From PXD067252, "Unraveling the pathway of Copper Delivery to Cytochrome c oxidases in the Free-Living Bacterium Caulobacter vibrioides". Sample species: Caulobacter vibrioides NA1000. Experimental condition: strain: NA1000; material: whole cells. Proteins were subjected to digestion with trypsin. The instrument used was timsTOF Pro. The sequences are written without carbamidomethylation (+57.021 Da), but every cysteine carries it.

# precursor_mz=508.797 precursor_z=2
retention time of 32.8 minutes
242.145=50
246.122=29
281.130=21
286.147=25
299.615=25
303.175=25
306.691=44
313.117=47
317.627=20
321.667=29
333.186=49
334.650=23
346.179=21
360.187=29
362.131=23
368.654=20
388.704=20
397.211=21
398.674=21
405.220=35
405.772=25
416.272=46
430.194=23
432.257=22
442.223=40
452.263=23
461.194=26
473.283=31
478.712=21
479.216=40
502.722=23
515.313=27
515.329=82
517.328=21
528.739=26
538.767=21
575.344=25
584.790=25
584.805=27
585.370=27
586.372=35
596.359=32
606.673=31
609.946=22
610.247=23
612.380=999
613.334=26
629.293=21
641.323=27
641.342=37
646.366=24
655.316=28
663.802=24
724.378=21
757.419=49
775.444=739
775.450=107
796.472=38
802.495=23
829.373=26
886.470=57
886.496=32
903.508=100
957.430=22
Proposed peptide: IQYPVIQR
How sure: 98%
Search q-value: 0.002
From protein: Stomatin/prohibitin-related protein (CCNA_02619, A0A0H3CA87)
Measured neutral mass: 1015.579 Da
Identified fragments:
m/z 286.15: y(2)-NH3
m/z 303.18: y(2)
m/z 306.69: y(5)++
m/z 405.22: b(3)
m/z 452.26: y(7)++
m/z 515.33: y(4)
m/z 612.38: y(5)
m/z 775.44: y(6)
m/z 886.47: y(7)-NH3
m/z 903.51: y(7)